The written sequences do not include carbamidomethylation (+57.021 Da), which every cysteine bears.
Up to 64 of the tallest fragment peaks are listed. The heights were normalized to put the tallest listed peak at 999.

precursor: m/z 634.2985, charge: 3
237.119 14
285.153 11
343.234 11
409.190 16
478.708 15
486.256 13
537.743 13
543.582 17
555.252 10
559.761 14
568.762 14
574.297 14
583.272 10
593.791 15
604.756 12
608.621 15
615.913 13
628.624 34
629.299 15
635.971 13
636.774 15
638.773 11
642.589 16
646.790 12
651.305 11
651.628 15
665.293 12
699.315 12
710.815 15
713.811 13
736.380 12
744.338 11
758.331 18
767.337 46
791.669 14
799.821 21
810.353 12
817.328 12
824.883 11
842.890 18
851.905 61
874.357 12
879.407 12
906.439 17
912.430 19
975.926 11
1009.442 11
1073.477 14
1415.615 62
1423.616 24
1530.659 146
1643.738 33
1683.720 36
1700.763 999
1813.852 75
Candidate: SIGLDNDIDRTYEMMK (0.99)
Modifications: none
Molecular formula: C79H129N21O29S2
Mass error: +1.6 ppm
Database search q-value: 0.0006
Residues whose order the peaks leave open: D9-E13, M14-K16
Fragment matches:
237.119 14 (none)
285.153 11 (none)
343.234 11 (none)
409.190 16 (y3)
478.708 15 (none)
486.256 13 (b5)
537.743 13 (none)
543.582 17 (none)
555.252 10 (none)
559.761 14 (none)
568.762 14 (none)
574.297 14 (none)
583.272 10 (b6-NH3)
593.791 15 (y9 2+)
604.756 12 (none)
608.621 15 (none)
615.913 13 (none)
628.624 34 (p-NH3 3+)
629.299 15 (none)
635.971 13 (none)
636.774 15 (none)
638.773 11 (none)
642.589 16 (none)
646.790 12 (none)
651.305 11 (y10 2+)
651.628 15 (none)
665.293 12 (none)
699.315 12 (y11-H2O 2+)
710.815 15 (none)
713.811 13 (none)
736.380 12 (none)
744.338 11 (none)
758.331 18 (none)
767.337 46 (none)
791.669 14 (none)
799.821 21 (none)
810.353 12 (none)
817.328 12 (none)
824.883 11 (none)
842.890 18 (none)
851.905 61 (none)
874.357 12 (none)
879.407 12 (none)
906.439 17 (none)
912.430 19 (none)
975.926 11 (none)
1009.442 11 (none)
1073.477 14 (y8)
1415.615 62 (y11)
1423.616 24 (none)
1530.659 146 (y12)
1643.738 33 (y13)
1683.720 36 (y14-NH3)
1700.763 999 (y14)
1813.852 75 (y15)

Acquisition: The analysed material came from Flavobacterium johnsoniae. Sample conditions: medium: CYE medium. Proteolytic enzyme: trypsin. The measurements were made on timsTOF Pro.